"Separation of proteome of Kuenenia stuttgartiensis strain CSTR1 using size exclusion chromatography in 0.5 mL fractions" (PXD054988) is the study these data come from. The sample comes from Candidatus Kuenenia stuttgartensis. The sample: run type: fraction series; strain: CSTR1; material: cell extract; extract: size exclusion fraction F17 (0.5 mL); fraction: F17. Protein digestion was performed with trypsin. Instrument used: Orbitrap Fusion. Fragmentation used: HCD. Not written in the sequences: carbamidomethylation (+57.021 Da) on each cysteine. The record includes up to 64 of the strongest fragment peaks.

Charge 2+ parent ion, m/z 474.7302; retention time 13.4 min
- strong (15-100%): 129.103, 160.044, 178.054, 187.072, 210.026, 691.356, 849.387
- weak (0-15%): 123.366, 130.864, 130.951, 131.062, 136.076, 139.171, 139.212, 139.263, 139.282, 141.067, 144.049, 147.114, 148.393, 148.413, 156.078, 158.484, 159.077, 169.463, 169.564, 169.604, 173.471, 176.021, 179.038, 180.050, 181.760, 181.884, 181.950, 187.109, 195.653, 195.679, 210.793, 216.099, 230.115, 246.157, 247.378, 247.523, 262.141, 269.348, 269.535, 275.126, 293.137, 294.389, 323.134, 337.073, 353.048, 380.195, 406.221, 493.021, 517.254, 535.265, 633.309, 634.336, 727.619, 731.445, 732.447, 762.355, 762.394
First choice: ADAGVEIHH
Estimated confidence: 0.99
Intensity explained: 20%
Bonds covered: 7 of 8
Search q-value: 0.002
From protein: Hydroxylamine oxidoreductase (hao, Q1PX48)
Protein's organism: Kuenenia stuttgartiensis
Precursor neutral mass: 947.446 Da
Cleavage: one end was not made by the enzyme
Residues the ladder does not order: A1-D2
Peaks accounted for: y(1) 156.08 | a(2) 159.08 | b(2) 187.07 | a(3) 230.12 | y(2)-H2O 275.13 | y(2) 293.14 | y(3) 406.22 | y(4)-H2O 517.25 | y(4) 535.27 | y(5) 634.34 | y(6) 691.36 | y(7) 762.39